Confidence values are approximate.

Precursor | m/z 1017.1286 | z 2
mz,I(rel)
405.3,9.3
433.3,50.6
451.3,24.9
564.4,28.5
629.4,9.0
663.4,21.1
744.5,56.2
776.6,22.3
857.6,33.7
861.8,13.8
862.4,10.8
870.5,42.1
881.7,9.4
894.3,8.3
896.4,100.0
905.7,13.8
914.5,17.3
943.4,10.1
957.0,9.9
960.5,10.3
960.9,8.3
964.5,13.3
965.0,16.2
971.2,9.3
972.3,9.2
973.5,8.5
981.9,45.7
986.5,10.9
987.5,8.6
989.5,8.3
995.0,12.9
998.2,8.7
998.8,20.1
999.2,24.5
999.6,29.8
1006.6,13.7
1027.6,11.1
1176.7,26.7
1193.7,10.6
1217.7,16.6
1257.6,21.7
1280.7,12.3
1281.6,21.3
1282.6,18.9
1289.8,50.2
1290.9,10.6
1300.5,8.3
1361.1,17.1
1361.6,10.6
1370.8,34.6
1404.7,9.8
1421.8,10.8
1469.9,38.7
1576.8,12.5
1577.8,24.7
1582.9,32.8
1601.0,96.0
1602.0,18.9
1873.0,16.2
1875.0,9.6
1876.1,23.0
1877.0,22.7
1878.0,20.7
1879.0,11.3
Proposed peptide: [TMTpro]-QPVDLGLTEIVLK[TMTpro] (99%)
Modifications: a TMTpro tag on the N-terminus and a TMTpro tag on K13 | Molecular formula: C81[13C]14H163N17[15N]4O26 | Calculated monoisotopic mass: 2032.2429 Da | Taxon: Streptomyces formicae | Measured neutral mass: 2032.243 Da | Stretches of unproven order: P2-V3
Peak labels:
* 405.3 = a1
* 433.3 = b1
* 451.3 = y1
* 564.4 = y2
* 629.4 = b3
* 663.4 = y3
* 744.5 = b4
* 776.6 = y4
* 857.6 = b5
* 896.4 = b6-H2O
* 905.7 = y5
* 914.5 = b6
* 999.6 = a7
* 1006.6 = y6
* 1027.6 = b7
* 1176.7 = y8
* 1257.6 = b9
* 1289.8 = y9
* 1290.9 = y9 iso1
* 1370.8 = b10
* 1404.7 = y10
* 1469.9 = b11
* 1582.9 = b12
* 1601.0 = y12
* 1602.0 = y12 iso1

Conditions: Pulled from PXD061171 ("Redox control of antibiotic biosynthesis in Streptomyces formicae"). Source species: Streptomyces formicae. Enzymatic digestion was performed using trypsin. Instrument and fragmentation method: Orbitrap Eclipse, CID. MS2 resolution: low (0.5 m/z tolerance).